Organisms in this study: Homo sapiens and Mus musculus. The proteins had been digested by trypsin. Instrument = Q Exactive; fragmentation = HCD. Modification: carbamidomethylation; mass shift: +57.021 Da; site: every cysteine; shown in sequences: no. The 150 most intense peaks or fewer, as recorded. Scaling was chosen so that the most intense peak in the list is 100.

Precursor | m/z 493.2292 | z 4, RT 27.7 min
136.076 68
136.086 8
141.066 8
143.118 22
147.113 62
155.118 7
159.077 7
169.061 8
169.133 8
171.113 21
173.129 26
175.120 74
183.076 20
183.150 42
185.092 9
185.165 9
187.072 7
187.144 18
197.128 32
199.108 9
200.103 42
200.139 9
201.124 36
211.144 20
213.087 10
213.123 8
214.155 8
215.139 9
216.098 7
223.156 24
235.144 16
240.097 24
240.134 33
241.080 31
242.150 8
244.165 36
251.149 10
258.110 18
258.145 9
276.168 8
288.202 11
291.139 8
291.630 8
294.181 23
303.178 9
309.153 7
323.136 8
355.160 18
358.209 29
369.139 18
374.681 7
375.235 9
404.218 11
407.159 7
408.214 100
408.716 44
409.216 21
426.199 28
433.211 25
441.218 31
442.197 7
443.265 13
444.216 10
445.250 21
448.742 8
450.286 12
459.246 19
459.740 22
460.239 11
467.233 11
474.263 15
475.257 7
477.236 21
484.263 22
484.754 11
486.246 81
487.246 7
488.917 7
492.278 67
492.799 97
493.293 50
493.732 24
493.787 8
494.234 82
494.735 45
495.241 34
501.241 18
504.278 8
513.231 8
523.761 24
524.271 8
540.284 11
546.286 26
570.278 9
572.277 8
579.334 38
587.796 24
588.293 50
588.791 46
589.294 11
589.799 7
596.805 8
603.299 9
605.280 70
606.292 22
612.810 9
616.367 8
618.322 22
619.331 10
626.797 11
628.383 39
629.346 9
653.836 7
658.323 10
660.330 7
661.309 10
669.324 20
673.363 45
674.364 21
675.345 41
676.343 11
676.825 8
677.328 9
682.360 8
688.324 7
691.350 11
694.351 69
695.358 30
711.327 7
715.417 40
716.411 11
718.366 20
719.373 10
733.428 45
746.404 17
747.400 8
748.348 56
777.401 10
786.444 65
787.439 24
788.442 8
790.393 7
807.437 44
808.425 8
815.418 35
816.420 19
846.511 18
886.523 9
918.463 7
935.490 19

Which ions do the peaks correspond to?
- 147.113: y1 +K
- 450.286: y3 +FR
- 579.334: y4 +E
- 694.351: y5 +D
- 807.437: y6 +L
- 404.218: y6²⁺
- 935.490: y7 +Q
- 596.805: y9²⁺ +QE
- 676.825: y10²⁺ +C
- 258.145: b2 +EK
- 444.216: b4 +DA
- 677.328: y5-NH3
- 918.463: y7-NH3
- 459.246: y7-H2O²⁺
- 459.740: y7-NH3²⁺
- 523.761: y8-H2O²⁺
- 587.796: y9-H2O²⁺
- 588.293: y9-NH3²⁺
- 711.327: y11-H2O²⁺
- 240.134: b2-H2O
- 355.160: b3-H2O
- 426.199: b4-H2O
- 513.231: b5-H2O
- 460.239: y7-NH3²⁺+i
- 588.791: y9-NH3²⁺+i
- 589.294: y9-NH3²⁺+2i
- 589.799: y9-NH3²⁺+3i
- 695.358: y5+i

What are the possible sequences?
EKDASSCQEQLDEFRK, probability 0.98
Further peaks fit a co-eluting peptide: FKNTEAIGNEVTR (3+, m/z 493.59): y1 175.120, y2 276.168, y3 375.235, y4 504.278, y5 618.322, y6 675.345